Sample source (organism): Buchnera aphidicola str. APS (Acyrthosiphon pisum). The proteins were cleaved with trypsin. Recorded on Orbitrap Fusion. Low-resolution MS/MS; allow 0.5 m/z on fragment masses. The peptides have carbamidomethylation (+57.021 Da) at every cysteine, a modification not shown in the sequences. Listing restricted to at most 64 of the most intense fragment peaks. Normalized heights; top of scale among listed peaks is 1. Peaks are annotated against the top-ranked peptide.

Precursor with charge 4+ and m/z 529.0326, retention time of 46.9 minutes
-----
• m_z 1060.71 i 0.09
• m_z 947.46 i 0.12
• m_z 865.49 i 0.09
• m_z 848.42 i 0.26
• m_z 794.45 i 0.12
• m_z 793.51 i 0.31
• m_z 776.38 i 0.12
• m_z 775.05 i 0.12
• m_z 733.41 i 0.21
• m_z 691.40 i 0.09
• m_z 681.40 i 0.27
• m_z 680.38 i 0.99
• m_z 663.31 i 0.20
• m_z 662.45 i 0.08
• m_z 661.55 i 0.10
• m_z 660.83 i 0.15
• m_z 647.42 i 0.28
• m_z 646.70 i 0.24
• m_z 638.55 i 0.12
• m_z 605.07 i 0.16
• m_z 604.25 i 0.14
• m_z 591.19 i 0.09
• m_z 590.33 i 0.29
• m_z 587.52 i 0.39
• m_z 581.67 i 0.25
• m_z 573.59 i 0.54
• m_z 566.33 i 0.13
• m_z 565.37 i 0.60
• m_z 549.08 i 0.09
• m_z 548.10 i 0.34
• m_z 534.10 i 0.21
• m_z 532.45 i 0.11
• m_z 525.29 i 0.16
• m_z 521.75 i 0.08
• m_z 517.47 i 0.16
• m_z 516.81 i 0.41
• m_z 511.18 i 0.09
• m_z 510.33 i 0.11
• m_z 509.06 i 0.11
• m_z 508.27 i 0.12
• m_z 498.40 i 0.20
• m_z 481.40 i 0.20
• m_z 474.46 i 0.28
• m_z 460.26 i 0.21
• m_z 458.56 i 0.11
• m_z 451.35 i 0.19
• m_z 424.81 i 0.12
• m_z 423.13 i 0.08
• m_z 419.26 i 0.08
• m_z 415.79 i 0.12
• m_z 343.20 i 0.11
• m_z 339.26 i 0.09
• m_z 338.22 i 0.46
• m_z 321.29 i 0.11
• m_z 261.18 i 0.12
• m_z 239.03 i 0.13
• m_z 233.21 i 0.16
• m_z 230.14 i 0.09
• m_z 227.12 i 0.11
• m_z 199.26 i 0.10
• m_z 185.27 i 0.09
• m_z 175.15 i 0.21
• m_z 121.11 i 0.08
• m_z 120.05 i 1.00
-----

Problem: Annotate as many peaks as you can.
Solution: 120.05 [imm. F] | 175.15 [y1+] | 338.22 [y2+] | 419.26 [b3+] | 424.81 [b7++] | 451.35 [y3+] | 474.46 [b8++] | 565.37 [y4+] | 566.33 [y4+ isotope] | 587.52 [b10++] | 660.83 [b11++] | 663.31 [y5-NH3+] | 680.38 [y5+] | 681.40 [y5+ isotope] | 733.41 [b6+] | 793.51 [y6+] | 794.45 [y6+ isotope] | 848.42 [b7+] | 947.46 [b8+] | 1060.71 [b9+]

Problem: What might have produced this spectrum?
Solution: {"FRDEGKDVLLFIDNIYR": "almost certain, 99%"}

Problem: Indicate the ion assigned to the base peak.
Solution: The signal at m/z 120.05 corresponds to imm. F, namely the immonium ion of phenylalanine.

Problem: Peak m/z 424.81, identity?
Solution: The peak at m/z 424.81 belongs to b7++, i.e. the first 7 residues (FRDEGKD), charge 2+.

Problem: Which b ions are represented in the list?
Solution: b3, b6, b7, b8, b9, b10 and b11.

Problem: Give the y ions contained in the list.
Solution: y1, y2, y3, y4, y5 and y6.